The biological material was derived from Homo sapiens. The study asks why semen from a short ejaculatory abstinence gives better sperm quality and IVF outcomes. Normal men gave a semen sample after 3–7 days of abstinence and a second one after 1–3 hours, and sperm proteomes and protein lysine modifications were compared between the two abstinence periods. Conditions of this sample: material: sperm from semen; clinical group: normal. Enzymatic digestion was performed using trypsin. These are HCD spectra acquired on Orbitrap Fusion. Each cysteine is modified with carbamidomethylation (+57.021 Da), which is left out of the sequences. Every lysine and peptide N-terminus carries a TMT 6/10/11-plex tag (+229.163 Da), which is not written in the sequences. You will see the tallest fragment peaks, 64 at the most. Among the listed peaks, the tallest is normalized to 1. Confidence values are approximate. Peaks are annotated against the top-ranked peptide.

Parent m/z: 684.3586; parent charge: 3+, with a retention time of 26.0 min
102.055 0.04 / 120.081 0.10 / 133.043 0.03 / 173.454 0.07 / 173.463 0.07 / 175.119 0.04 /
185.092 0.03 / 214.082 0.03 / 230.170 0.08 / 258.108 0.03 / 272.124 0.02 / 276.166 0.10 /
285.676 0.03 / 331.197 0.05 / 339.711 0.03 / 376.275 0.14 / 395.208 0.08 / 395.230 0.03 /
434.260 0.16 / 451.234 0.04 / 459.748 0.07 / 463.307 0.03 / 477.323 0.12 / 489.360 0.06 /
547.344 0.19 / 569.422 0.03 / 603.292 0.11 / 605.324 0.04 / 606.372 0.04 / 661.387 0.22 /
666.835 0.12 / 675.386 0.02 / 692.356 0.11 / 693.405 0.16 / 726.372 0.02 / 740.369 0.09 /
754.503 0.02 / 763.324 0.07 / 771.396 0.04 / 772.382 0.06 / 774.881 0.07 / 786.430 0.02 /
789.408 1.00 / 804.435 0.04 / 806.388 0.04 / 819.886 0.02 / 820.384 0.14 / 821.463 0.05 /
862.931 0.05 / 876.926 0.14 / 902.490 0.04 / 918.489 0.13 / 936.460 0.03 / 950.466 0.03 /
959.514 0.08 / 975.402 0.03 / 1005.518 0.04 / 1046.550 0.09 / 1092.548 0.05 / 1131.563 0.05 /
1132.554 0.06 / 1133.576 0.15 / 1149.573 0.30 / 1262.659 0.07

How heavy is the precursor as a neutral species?
First m/z − 1.00728, then × 3: 2050.054 Da.

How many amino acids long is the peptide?
17 residues.

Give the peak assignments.
175.119,y1
276.166,y2
605.324,y5
692.356,y6
789.408,y7
395.208,y7^2
902.490,y8
959.514,y9
1046.550,y10
1133.576,y11
434.260,b2
547.344,b3
661.387,b4
918.489,b6
1005.518,b7
1092.548,b8
1149.573,b9
1262.659,b10
771.396,y7-H2O
772.382,y7-NH3
1131.563,b9-H2O
1132.554,b9-NH3
185.092,PS internal
258.108,QE internal
272.124,PSS internal
102.055,immonium E
120.081,immonium F
230.170,intact tag

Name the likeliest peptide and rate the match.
{"GFLNQESSGIPSSLETR": 0.99}

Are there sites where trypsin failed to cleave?
Zero missed sites.

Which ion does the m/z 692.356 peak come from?
Identity of m/z 692.356: y6 - the last 6 residues (SSLETR), charge 1+.

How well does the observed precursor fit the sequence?
Taking 684.3584 as the calculated m/z, the error equals +0.3 ppm.